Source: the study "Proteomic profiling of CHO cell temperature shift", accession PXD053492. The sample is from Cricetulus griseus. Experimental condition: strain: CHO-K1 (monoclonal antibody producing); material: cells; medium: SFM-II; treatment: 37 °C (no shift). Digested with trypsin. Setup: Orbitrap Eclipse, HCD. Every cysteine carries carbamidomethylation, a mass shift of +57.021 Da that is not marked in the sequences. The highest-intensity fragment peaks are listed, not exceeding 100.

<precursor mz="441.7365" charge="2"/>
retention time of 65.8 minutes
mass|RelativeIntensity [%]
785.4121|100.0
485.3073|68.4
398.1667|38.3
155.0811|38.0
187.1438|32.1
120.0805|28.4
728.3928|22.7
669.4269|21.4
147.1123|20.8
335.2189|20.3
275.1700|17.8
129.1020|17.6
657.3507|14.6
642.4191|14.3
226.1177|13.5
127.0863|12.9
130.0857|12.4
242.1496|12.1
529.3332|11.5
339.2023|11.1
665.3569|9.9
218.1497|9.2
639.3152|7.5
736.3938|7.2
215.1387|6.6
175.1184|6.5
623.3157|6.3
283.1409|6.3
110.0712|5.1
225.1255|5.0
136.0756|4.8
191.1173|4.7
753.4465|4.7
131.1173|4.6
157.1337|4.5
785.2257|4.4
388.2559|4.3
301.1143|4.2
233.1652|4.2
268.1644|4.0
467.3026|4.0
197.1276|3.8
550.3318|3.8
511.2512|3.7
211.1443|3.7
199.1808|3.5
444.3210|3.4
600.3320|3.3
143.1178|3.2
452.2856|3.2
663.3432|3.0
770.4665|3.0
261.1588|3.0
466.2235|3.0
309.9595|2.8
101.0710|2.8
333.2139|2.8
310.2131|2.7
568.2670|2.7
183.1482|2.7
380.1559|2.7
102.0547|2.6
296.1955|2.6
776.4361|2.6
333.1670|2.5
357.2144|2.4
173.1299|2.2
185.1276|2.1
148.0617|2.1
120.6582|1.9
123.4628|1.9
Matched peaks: 147.11 y1 | 218.15 y2 | 275.17 y3 | 388.26 y4 | 485.31 y5 | 600.33 y6 | 657.35 y7 | 728.39 y8 | 785.41 y9 | 155.08 b2 | 226.12 b3 | 283.14 b4 | 398.17 b5 | 129.10 y1-H2O | 130.09 y1-NH3 | 380.16 b5-H2O | 127.09 a2 | 183.15 PL-CO internal | 211.14 PL internal | 242.15 LGA internal | 268.16 PLG internal | 301.11 GAGD internal | 339.20 PLGA internal
Proposed peptide: PGAGDPLGAK
P(correct): 0.99
Other candidates: nothing close
Modifications: none
Calculated mass: 881.4607 Da
Precursor mass error: -2.5 ppm
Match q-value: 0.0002
Protein: Cytochrome c oxidase assembly factor 3 (LOC100761465, G3HLY8)
Position in protein: 4-13
Organism: Cricetulus griseus
Precursor neutral mass: 881.458 Da
Specificity: one end was not made by the enzyme
Order taken from the database: none